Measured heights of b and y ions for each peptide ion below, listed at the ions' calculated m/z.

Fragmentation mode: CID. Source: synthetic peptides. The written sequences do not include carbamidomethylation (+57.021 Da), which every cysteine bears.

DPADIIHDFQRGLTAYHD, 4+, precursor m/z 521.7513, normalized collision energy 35
213.087 3 b2
284.124 3 b3
381.693 2 b7++
399.151 2 b4
487.229 12 y12+++
493.584 64 b13+++
505.204 1 y4
512.235 2 b5
524.923 4 y13+++
562.618 14 y14+++
600.960 37 y15+++
604.296 5 y10++
624.639 2 y16+++
625.319 100 b6
650.987 1 b17+++
656.990 2 y17+++
661.810 11 y11++
730.339 6 y12++
786.881 2 y13++
825.915 1 b15++

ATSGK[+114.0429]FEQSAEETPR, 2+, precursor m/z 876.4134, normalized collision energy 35
272.172 19 y2
373.219 35 y3
395.190 1 y7++
502.262 30 y4
523.741 1 y9++
525.746 6 b9++
559.283 25 b5
561.265 5 b10++
625.786 2 b11++
631.305 54 y5
690.307 3 b12++
702.342 33 y6
706.352 24 b6
718.344 14 y11++
746.855 41 y12++
789.374 78 y7
790.371 73 y13++
835.394 31 b7
840.895 92 y14++
917.432 48 y8
963.453 30 b8
1046.475 73 y9
1050.485 14 b9
1121.522 24 b10
1193.543 100 y10
1250.565 18 b11
1379.607 27 b12
1435.681 2 y11
1480.655 21 b13
1492.703 4 y12
1577.708 2 b14
1579.735 1 y13

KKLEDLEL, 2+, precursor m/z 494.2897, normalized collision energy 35
257.197 3 b2
261.145 6 y2
364.221 5 b6++
370.281 5 b3
374.229 5 y3
428.742 100 b7++
499.324 10 b4
614.351 24 b5
618.298 2 y5
727.435 40 b6
731.382 4 y6
856.477 47 b7
859.477 9 y7

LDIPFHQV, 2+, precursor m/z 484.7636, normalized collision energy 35
229.118 10 b2
314.166 8 y5++
342.202 26 b3
370.708 22 y6++
383.204 4 y3
426.224 9 b7++
428.222 1 y7++
439.255 2 b4
530.272 4 y4
586.324 1 b5
627.325 100 y5
740.409 14 y6
851.441 3 b7
855.436 3 y7

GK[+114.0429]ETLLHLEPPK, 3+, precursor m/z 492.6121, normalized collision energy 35
147.113 1 y1
215.108 1 b3++
244.166 3 y2
300.167 8 b2
341.218 29 y3
360.706 23 y6++
378.716 1 b6++
417.248 10 y7++
429.209 5 b3
447.246 7 b7++
470.261 6 y4
473.790 100 y8++
503.788 3 b8++
524.313 17 y9++
530.257 1 b4
568.309 25 b9++
583.345 9 y5
588.835 42 y10++
616.835 7 b10++
643.341 3 b5
665.362 9 b11++
709.904 1 y11++
720.404 5 y6
756.425 5 b6
833.488 1 y7

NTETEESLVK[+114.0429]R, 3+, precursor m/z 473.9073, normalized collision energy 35
175.119 17 y1
209.132 2 y2++
216.098 17 b2
258.666 27 y3++
315.208 31 y4++
345.140 6 b3
358.724 28 y5++
417.257 65 y2
423.246 23 y6++
446.188 11 b4
487.767 9 y7++
516.325 93 y3
538.291 60 y8++
575.231 4 b5
602.812 100 y9++
623.302 2 b10++
629.409 25 y4
653.336 36 y10++
704.273 2 b6
716.441 5 y5
791.305 6 b7
904.389 4 b8

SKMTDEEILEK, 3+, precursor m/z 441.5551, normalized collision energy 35
147.113 7 y1
195.123 2 y3++
216.134 2 b2
251.665 8 y4++
276.155 9 y2
282.128 23 b5++
316.187 4 y5++
347.175 26 b3
380.708 7 y6++
389.239 100 y3
411.171 38 b7++
448.222 4 b4
467.713 14 b8++
488.745 2 y8++
502.324 43 y4
524.255 9 b9++
554.266 3 y9++
563.249 16 b5
588.776 12 b10++
618.313 4 y10++
631.366 22 y5
692.292 6 b6
760.409 11 y6
821.335 14 b7
934.419 3 b8

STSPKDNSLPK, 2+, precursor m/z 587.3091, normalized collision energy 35
189.087 2 b2
244.166 57 y2
276.119 3 b3
357.250 4 y3
401.227 9 y7++
409.188 2 b8++
444.282 4 y4
449.753 76 y8++
465.730 1 b9++
493.269 100 y9++
501.267 6 b5
514.256 8 b10++
543.793 9 y10++
558.325 34 y5
616.294 17 b6
673.352 16 y6
730.337 2 b7
801.446 7 y7
817.369 7 b8
898.499 50 y8
930.453 44 b9
985.531 12 y9
1027.505 12 b10

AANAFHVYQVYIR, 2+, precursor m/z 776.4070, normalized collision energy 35
257.124 4 b3
288.203 4 y2
328.162 7 b4
356.182 2 b7++
451.266 13 y3
475.230 6 b5
539.296 23 y8++
550.335 12 y4
551.277 3 b10++
612.289 39 b6
632.809 1 b11++
648.348 12 y10++
678.393 19 y5
705.370 26 y11++
711.357 39 b7
740.888 7 y12++
841.457 100 y6
874.421 11 b8
940.525 65 y7
1002.479 10 b9
1077.584 94 y8
1101.548 15 b10
1224.652 28 y9
1264.611 6 b11
1295.690 3 y10
1377.695 8 b12

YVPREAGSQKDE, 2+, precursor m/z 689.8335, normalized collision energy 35
263.087 7 y2
391.182 7 y3
516.293 2 b4
519.241 2 y4
558.768 100 y10++
608.302 10 y11++
616.307 79 b11++
645.336 11 b5
663.294 4 y6
716.373 5 b6
734.332 7 y7
773.394 4 b7
860.426 4 b8
863.374 2 y8
988.485 25 b9
1116.528 35 y10

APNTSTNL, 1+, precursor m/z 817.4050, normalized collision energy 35
246.145 3 y2
283.140 7 b3
347.193 8 y3
384.188 40 b4
434.225 7 y4
471.220 33 b5
535.272 17 y5
572.267 34 b6
649.315 21 y6
686.310 100 b7
746.368 57 y7

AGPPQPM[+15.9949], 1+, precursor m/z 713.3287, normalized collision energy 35
226.119 1 b3
263.106 6 y2
323.171 9 b4
451.230 47 b5
488.217 4 y4
548.283 3 b6
585.270 100 y5

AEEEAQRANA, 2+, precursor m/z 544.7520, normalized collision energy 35
201.087 14 b2
204.098 9 y2
275.135 8 y3
330.130 6 b3
407.688 2 b7++
431.236 18 y4
444.712 16 y8++
459.172 5 b4
500.228 100 b9++
509.233 8 y9++
530.209 10 b5
559.295 14 y5
630.332 17 y6
658.268 10 b6
759.374 12 y7
814.369 18 b7
885.406 21 b8
888.417 16 y8

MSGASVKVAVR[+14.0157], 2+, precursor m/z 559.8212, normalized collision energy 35
189.135 30 y1
219.080 8 b2
276.101 13 b3
288.203 7 y2
293.705 2 y5++
331.171 2 b7++
343.240 6 y6++
347.138 12 b4
359.240 39 y3
380.705 3 b8++
386.756 16 y7++
416.223 11 b9++
422.274 18 y8++
434.170 6 b5
450.785 92 y9++
458.309 69 y4
465.758 2 b10++
494.301 64 y10++
533.239 31 b6
586.404 100 y5
661.334 9 b7
685.472 44 y6
760.402 13 b8
772.504 73 y7
831.439 7 b9
843.541 6 y8
900.562 21 y9
930.508 22 b10
987.595 19 y10